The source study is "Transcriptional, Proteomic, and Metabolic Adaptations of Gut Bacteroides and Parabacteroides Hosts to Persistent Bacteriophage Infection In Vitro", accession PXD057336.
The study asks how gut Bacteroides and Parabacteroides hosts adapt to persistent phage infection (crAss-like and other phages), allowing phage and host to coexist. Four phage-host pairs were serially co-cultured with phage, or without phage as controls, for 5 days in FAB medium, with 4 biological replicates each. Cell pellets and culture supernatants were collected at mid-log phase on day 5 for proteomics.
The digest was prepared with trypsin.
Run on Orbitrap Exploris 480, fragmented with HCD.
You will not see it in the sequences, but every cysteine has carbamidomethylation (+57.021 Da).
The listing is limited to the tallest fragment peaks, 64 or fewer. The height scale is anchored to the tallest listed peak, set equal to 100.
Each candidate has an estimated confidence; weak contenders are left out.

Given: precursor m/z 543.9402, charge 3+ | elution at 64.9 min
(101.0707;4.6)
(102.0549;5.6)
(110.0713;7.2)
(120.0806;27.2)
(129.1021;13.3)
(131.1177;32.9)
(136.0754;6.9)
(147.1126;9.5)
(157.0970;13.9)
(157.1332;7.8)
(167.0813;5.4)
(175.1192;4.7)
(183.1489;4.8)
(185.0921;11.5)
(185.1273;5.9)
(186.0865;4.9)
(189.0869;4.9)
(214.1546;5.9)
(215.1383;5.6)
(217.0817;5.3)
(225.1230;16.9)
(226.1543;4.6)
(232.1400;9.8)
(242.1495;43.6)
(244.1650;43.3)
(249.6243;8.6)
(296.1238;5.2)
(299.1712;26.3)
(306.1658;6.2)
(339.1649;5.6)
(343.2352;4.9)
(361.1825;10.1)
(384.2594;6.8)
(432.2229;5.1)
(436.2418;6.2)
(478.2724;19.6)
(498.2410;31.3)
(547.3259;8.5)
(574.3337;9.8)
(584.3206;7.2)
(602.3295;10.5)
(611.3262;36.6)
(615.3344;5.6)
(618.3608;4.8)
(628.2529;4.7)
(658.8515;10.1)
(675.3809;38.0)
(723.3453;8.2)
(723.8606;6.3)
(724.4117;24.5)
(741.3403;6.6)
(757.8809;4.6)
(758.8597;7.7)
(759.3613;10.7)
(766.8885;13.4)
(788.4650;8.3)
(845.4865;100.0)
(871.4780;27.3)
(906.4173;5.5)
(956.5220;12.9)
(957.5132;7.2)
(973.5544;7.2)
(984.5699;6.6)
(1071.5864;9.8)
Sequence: PSESGTSLFILHEGR 90%
Formula: C71H112N20O24 | Monoisotopic mass: 1628.8158 Da | Error: -10.5 ppm | Intensity explained: 36% | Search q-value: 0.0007 | Neutral mass: 1628.799 Da | Termini: one end was not made by the enzyme | Residues whose order the peaks leave open: G5-T6
Matched peaks:
(101.0707;4.6) "?"
(102.0549;5.6) "Imm-E"
(110.0713;7.2) "Imm-H"
(120.0806;27.2) "Imm-F"
(129.1021;13.3) "?"
(131.1177;32.9) "?"
(136.0754;6.9) "?"
(147.1126;9.5) "?"
(157.0970;13.9) "a2"
(157.1332;7.8) "?"
(167.0813;5.4) "b2-H2O"
(175.1192;4.7) "y1"
(183.1489;4.8) "?"
(185.0921;11.5) "b2"
(185.1273;5.9) "?"
(186.0865;4.9) "?"
(189.0869;4.9) "?"
(214.1546;5.9) "?"
(215.1383;5.6) "?"
(217.0817;5.3) "?"
(225.1230;16.9) "?"
(226.1543;4.6) "?"
(232.1400;9.8) "y2"
(242.1495;43.6) "?"
(244.1650;43.3) "?"
(249.6243;8.6) "y4^2+"
(296.1238;5.2) "b3-H2O"
(299.1712;26.3) "?"
(306.1658;6.2) "y5^2+"
(339.1649;5.6) "?"
(343.2352;4.9) "?"
(361.1825;10.1) "y3"
(384.2594;6.8) "?"
(432.2229;5.1) "?"
(436.2418;6.2) "y7^2+"
(478.2724;19.6) "?"
(498.2410;31.3) "y4"
(547.3259;8.5) "?"
(574.3337;9.8) "?"
(584.3206;7.2) "?"
(602.3295;10.5) "?"
(611.3262;36.6) "y5"
(615.3344;5.6) "y11^2+"
(618.3608;4.8) "?"
(628.2529;4.7) "b7-H2O"
(658.8515;10.1) "y12^2+"
(675.3809;38.0) "?"
(723.3453;8.2) "?"
(723.8606;6.3) "?"
(724.4117;24.5) "y6"
(741.3403;6.6) "b8-H2O"
(757.8809;4.6) "y14-H2O^2+"
(758.8597;7.7) "?"
(759.3613;10.7) "?"
(766.8885;13.4) "y14^2+"
(788.4650;8.3) "?"
(845.4865;100.0) "?"
(871.4780;27.3) "y7"
(906.4173;5.5) "b9"
(956.5220;12.9) "?"
(957.5132;7.2) "?"
(973.5544;7.2) "?"
(984.5699;6.6) "y8"
(1071.5864;9.8) "y9"